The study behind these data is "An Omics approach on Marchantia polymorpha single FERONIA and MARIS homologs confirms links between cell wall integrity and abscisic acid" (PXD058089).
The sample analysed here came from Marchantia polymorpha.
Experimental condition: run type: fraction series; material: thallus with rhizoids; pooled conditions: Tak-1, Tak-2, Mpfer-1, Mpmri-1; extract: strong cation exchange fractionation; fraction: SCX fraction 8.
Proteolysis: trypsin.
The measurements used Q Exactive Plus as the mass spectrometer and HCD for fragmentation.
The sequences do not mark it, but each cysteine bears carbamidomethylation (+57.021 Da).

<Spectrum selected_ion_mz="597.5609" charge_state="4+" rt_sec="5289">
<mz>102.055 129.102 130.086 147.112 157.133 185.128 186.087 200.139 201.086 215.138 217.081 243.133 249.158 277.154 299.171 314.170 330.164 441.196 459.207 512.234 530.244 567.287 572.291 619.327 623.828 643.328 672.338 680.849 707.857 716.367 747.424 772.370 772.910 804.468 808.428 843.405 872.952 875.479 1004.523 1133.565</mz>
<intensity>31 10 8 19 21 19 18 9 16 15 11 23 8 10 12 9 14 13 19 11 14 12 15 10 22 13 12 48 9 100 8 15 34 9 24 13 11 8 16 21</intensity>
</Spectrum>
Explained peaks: 102.055 [imm E], 129.102 [y1-H2O], 130.086 [y1-NH3], 147.112 [y1], 157.133 [internal LA-CO], 185.128 [internal LA], 186.087 [internal AN], 201.086 [internal AE], 215.138 [a2], 217.081 [internal ES], 243.133 [b2], 299.171 [internal LAN], 314.170 [internal ELA], 330.164 [b3], 441.196 [b4-H2O], 459.207 [b4], 567.287 [y9++], 572.291 [b5], 619.327 [y5], 623.828 [y10++], 643.328 [b6], 672.338 [y11-NH3++], 680.849 [y11++], 707.857 [y12-NH3++], 716.367 [y12++], 747.424 [y6], 772.370 [b7], 772.910 [y13++], 808.428 [y14++], 843.405 [b8], 872.952 [y15++], 875.479 [y7], 1004.523 [y8], 1133.565 [y9]
What it could be: {"IESELAEALANLEEQKEETLK": 0.99}
Modifications: none
Chemical formula: C102H171N25O40
Theoretical neutral mass: 2386.2115 Da
Precursor error: +1.2 ppm
Matched intensity: 92%